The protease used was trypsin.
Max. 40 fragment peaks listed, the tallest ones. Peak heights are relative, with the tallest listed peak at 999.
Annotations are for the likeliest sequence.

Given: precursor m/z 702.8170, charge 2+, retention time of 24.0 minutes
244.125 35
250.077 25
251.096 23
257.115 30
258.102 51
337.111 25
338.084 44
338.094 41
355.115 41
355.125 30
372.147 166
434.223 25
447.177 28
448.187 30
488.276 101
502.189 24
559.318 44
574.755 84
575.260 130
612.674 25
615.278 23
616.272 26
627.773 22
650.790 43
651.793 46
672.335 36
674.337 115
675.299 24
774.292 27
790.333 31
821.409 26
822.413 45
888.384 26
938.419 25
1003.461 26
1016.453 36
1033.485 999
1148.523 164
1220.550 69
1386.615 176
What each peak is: 488.276 [y4] | 559.318 [y5 +A] | 674.337 [y6 +D] | 821.409 [y7 +F] | 1033.485 [y9 +PD] | 1148.523 [y10 +D] | 574.755 [y10++] | 372.147 [b4] | 1016.453 [y9-NH3] | 355.125 [b4-NH3]
Best candidate: NAADPDFDANNIK (prob. 0.99)
Modified residues: none
Error: -8.7 ppm
Backbone bonds with an ion: 6 of 12
Precursor neutral mass: 1403.619 Da
Stretches of unproven order: N1-A3, P5-D6, N10-K13